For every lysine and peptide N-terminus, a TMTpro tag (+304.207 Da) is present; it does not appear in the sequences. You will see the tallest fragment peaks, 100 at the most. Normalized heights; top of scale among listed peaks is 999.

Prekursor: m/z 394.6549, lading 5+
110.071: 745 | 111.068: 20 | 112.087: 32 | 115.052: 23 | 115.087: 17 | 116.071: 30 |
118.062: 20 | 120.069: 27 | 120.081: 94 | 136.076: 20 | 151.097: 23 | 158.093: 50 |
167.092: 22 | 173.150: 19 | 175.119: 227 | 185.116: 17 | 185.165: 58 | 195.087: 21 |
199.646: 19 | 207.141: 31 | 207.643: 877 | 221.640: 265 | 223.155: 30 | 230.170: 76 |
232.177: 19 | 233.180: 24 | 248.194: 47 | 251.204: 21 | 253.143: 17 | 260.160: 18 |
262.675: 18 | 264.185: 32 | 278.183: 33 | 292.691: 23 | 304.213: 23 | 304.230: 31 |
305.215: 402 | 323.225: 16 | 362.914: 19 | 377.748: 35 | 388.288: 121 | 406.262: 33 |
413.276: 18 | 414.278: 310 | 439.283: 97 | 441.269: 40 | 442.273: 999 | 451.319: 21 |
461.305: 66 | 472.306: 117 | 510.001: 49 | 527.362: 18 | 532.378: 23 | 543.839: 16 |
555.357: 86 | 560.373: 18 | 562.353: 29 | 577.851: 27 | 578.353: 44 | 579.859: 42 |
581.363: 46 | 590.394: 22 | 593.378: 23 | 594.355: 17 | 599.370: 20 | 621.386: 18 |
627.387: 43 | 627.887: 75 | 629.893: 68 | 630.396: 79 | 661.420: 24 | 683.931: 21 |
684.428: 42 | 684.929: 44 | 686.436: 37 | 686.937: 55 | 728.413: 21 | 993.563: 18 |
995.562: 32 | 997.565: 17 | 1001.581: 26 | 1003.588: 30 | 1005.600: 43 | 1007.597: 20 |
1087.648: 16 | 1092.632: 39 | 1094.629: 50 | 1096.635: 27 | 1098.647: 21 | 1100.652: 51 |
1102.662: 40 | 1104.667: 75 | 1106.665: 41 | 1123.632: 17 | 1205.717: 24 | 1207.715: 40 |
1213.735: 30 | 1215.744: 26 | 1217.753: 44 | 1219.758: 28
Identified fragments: 175.119 y1 | 304.213 y2(2+) | 377.748 y3(2+) | 439.283 y5(3+) | 472.306 y6(3+) | 510.001 y7(3+) | 442.273 b1 | 221.640 b1(2+) | 555.357 b2 | 278.183 b2(2+) | 362.914 b4(3+) | 158.093 y1-17 | 590.394 y2-17 | 414.278 a1 | 527.362 a2 | 532.378 VK internal | 562.353 KE internal | 661.420 VKE internal | 110.071 H immonium | 112.087 R-17 immonium | 120.081 F immonium | 305.215 whole tag
Best match: HIVKEFKR
Certainty: 0.99
PTMs: only the fixed ones | Molecular formula: C73[13C]21H156N18[15N]6O20 | Precursor error: -3.7 ppm | Share of listed intensity explained: 52% | Bonds covered: 7 of 7 | From protein: Stress-70 protein, mitochondrial (HSPA9, P38646) | Protein positions: 285-292 | Protein's organism: Homo sapiens | Precursor neutral mass: 1968.238 Da

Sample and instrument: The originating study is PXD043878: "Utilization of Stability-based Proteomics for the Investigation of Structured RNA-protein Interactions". Organism of origin: Homo sapiens. Sample details: strain: LNCaP; material: nuclear lysate. Protease for the digest: trypsin. Instrument and fragmentation method: Orbitrap Exploris 480, HCD.